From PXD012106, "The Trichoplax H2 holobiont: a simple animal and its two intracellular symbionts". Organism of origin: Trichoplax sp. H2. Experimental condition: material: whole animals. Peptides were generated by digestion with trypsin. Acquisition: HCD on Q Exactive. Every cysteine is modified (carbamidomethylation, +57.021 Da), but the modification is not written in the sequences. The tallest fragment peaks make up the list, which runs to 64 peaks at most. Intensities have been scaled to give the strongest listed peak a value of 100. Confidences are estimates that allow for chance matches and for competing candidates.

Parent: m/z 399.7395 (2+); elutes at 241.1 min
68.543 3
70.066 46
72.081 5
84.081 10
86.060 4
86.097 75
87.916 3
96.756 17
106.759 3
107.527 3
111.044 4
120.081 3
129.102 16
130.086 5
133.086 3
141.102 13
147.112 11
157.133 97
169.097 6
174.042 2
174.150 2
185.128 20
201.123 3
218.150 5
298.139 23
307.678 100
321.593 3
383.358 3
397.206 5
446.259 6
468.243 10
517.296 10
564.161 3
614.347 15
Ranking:
  ALPAEVAK: 0.99
PTMs: none | Molecular formula: C36H63N9O11 | Calculated mass: 797.4647 Da | Cleavages seen: 5 of 7 | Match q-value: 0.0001 | Neutral mass: 797.464 Da
Matched peaks: immonium P at 70.066, immonium V at 72.081, immonium K-NH3 at 84.081, immonium L/I at 86.097, y1-H2O at 129.102, y1-NH3 at 130.086, PA-CO internal at 141.102, y1 at 147.112, a2 at 157.133, PA internal at 169.097, b2 at 185.128, y2-NH3 at 201.123, y2 at 218.150, PAE internal at 298.139, y6^2 at 307.678, PAEV internal at 397.206, y4 at 446.259, PAEVA internal at 468.243, y5 at 517.296, y6 at 614.347